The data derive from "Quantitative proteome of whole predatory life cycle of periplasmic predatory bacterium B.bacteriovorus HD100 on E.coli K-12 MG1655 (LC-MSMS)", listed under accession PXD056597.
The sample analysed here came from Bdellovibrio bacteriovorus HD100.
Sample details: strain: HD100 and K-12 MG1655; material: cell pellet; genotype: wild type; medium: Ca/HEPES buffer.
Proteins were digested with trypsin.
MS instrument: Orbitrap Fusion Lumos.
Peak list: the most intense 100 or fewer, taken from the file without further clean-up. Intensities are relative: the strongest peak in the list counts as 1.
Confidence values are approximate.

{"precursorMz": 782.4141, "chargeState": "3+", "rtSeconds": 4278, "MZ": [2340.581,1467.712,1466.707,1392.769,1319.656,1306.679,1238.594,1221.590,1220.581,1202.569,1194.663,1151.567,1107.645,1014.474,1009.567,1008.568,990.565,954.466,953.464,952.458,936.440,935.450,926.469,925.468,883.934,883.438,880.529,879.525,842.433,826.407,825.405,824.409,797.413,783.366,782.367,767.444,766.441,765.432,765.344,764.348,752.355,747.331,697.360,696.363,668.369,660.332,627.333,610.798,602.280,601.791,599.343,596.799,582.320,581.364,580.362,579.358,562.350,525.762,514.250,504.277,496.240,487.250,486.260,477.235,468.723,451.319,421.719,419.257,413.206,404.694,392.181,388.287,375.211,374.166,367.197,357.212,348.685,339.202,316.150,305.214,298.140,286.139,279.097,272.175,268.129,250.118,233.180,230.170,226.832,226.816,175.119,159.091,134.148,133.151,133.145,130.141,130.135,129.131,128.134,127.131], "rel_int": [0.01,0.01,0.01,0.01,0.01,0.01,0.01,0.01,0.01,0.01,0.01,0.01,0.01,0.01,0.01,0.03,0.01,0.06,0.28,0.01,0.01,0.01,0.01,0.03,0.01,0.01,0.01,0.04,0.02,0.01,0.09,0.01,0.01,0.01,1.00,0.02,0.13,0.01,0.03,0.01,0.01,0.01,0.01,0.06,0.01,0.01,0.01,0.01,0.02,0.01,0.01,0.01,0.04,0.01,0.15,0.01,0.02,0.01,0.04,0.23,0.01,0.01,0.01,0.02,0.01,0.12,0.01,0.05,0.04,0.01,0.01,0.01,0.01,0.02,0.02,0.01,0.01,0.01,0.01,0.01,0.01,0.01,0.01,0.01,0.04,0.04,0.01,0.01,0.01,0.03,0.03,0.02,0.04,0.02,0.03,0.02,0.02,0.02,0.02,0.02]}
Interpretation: (tmtpro)-NYNEQPTSVELWEK(tmtpro) - firm, 99%
Modifications: a TMTpro tag on the N-terminus and a TMTpro tag on K14 | Calculated monoisotopic mass: 2344.2196 Da | Mass error: +0.4 ppm | Matched intensity: 48% | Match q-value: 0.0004 | Taxon: Bdellovibrio bacteriovorus
Interpreted peaks:
953.464 b5
580.362 y2
766.441 y3
451.319 y1
825.405 b4
954.466 b5 13C
696.363 b3
419.257 b1
879.525 y4
582.320 b2
268.129 internal PTS-H2O
514.250 internal PTSVE
134.148 reporter ion
1008.568 y5
133.145 reporter ion
925.468 a5
133.151 reporter ion
562.350 y2-H2O
130.135 reporter ion
767.444 y3 13C
130.141 reporter ion
159.091 immonium W
129.131 reporter ion
127.131 reporter ion
128.134 reporter ion
305.214 whole tag
826.407 b4 13C
936.440 b5-NH3
1220.581 b8-H2O
797.413 a4
1151.567 b7
316.150 internal SVE
375.211 y3-NH3(2+)
1466.707 b10
581.364 y2 13C
880.529 y4 13C
286.139 internal PTS
298.140 internal SVE-H2O
990.565 y5-H2O
697.360 b3 13C
627.333 internal PTSVEL
1392.769 y9
1009.567 y5 13C
926.469 a5 13C
935.450 b5-H2O
1238.594 b8
1221.590 b8-H2O 13C
1194.663 y7
1319.656 b9-H2O
1107.645 y6
1467.712 b10 13C
668.369 a3